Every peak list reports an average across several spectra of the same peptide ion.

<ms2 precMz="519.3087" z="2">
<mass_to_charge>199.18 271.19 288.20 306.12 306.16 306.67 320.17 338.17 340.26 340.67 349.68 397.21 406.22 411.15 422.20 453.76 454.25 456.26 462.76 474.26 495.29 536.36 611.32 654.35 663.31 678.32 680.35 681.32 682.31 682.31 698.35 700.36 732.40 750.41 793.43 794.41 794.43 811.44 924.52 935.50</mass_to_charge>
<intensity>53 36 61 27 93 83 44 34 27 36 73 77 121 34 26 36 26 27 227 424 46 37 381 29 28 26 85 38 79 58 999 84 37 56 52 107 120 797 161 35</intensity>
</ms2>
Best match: LLLSHGELR, firm, 99%
Modifications: none; Formula: C46H80N14O13; Matched intensity: 84%; Order not fixed by the main ion series: G6-E7, L8-R9
Explained peaks: 288.20 (y2); 474.26 (y4); 611.32 (y5); 306.16 (y5++); 698.35 (y6); 349.68 (y6++); 811.44 (y7); 406.22 (y7++); 924.52 (y8); 462.76 (y8++); 340.26 (b3); 750.41 (b7); 456.26 (y4-H2O); 680.35 (y6-H2O); 681.32 (y6-NH3); 340.67 (y6-H2O++); 793.43 (y7-H2O); 794.41 (y7-NH3); 397.21 (y7-H2O++); 453.76 (y8-H2O++); 454.25 (y8-NH3++); 732.40 (b7-H2O); 199.18 (a2); 411.15 (internal SHGE)

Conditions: The sample comes from Zea mays. Ion dissociation was performed by CID.